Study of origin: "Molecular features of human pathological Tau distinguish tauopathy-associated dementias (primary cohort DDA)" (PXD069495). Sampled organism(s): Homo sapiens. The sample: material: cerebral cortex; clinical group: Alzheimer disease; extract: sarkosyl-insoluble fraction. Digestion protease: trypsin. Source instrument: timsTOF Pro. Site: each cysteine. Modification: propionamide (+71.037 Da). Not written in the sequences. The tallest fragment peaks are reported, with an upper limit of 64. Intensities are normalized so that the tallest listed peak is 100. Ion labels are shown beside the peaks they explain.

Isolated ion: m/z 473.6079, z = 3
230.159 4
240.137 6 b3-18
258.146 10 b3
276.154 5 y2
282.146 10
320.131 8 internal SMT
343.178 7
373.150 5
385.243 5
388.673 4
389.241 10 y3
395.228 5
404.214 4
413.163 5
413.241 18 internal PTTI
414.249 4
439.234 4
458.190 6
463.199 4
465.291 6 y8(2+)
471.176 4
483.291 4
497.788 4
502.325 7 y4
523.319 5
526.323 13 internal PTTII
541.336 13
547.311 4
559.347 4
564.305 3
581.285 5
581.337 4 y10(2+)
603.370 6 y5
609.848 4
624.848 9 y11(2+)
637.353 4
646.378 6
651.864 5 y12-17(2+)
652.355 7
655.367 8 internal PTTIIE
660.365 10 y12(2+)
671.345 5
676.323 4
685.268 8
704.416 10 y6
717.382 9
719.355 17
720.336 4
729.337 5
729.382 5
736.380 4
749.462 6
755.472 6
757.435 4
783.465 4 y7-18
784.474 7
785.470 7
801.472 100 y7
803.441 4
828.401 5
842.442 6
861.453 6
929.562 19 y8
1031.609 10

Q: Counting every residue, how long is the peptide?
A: Its length is 13 residues.

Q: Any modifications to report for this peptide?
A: The answer is no.

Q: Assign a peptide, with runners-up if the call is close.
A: {"VASMTKPTTIIEK": "99%"}

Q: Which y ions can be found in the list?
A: y2, y3, y4, y5, y6, y7, y8, y10, y11 and y12.